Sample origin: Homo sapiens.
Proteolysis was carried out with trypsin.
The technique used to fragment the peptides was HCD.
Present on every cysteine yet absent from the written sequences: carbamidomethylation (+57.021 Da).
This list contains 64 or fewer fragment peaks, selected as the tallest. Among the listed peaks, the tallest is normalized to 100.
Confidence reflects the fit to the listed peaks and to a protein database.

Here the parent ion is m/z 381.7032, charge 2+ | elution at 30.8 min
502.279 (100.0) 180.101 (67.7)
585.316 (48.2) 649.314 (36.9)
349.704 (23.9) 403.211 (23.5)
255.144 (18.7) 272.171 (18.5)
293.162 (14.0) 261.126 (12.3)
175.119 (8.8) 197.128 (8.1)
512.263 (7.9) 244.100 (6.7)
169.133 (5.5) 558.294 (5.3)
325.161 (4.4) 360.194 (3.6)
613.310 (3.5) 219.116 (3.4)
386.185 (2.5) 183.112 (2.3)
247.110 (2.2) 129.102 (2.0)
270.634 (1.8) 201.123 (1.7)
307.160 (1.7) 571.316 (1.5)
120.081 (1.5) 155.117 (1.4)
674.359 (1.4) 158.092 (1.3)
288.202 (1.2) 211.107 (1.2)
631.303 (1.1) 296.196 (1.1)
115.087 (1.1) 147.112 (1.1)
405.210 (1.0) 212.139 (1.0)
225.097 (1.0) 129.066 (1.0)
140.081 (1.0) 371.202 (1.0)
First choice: IM[Oxidation]VMPR
How sure: 99%
Molecular formula: C32H59N9O8S2 | Theoretical neutral mass: 761.3928 Da | Precursor error: -1.3 ppm | Backbone bonds with an ion: 5 of 5 | Protein match: Ubiquitin carboxyl-terminal hydrolase 7 (USP7, Q93009) | Protein positions: 99-104 | Taxon: Homo sapiens | Measured neutral mass: 761.392 Da | Order not fixed by the main ion series: none
Annotation:
158.092 y1-NH3
175.119 y1
197.128 b2-CH4SO
219.116 int(M[Oxidation]V-CO)
247.110 int(M[Oxidation]V)
255.144 y2-NH3
261.126 b2
272.171 y2
293.162 y5-CH4SO++
296.196 b3-CH4SO
325.161 y5++
349.704 precursor-CH4SO++
360.194 b3
386.185 y3-NH3
403.211 y3
502.279 y4
585.316 y5-CH4SO
649.314 y5